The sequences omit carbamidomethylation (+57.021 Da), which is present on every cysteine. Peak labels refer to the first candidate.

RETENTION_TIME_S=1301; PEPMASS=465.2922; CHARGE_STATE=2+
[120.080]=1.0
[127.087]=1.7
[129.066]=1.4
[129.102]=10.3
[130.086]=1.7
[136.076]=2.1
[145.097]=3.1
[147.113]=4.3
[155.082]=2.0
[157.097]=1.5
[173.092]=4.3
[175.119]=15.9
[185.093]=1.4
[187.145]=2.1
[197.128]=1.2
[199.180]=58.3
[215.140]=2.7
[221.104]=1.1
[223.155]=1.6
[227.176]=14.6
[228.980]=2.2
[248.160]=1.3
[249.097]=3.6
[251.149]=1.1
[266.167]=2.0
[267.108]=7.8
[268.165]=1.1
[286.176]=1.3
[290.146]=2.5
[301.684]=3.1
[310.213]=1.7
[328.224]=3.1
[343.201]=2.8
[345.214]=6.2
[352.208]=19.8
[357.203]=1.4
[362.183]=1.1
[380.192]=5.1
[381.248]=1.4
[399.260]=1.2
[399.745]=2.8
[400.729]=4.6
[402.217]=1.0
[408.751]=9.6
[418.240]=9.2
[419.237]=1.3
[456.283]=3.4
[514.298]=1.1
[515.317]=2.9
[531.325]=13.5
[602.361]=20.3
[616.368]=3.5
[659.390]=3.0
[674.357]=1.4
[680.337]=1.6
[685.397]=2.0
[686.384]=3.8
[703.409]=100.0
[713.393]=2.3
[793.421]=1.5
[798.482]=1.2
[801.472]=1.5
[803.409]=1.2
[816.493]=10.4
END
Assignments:
145.097  int(TA-CO)
155.082  int(TA-H2O)
173.092  int(TA)
175.119  y(1)
187.145  int(IT-CO)
197.128  int(IT-H2O)
199.180  a(2)
215.140  int(IT)
227.176  b(2)
266.167  y(4) 2+
268.165  int(ITA-H2O)
286.176  int(ITA)
290.146  y(2)
301.684  y(5) 2+
310.213  b(3)-H2O
328.224  b(3)
343.201  y(6)-H2O 2+
352.208  y(6) 2+
381.248  b(4)-H2O
399.260  b(4)
399.745  y(7)-H2O 2+
408.751  y(7) 2+
418.240  y(3)
456.283  precursor-H2O 2+
514.298  y(4)-NH3
531.325  y(4)
602.361  y(5)
685.397  y(6)-H2O
686.384  y(6)-NH3
703.409  y(6)
798.482  y(7)-H2O
816.493  y(7)
Rank 1: IITAIKDR
Probability correct: 99%
Chemical formula: C41H76N12O12 | Theoretical neutral mass: 928.5706 Da | Precursor error: -0.8 ppm | Explained intensity: 79% | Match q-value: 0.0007 | Precursor neutral mass: 928.570 Da | Residues the ladder does not order: none

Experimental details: Sample details: organism: Metallosphaera javensis and Candidatus Micrarchaeota ARM-1; material: whole cells; treatment: co-culture with symbiont ARM-1. Digestion: trypsin. Mass spectrometer: Orbitrap Exploris 480. Fragmentation method: HCD.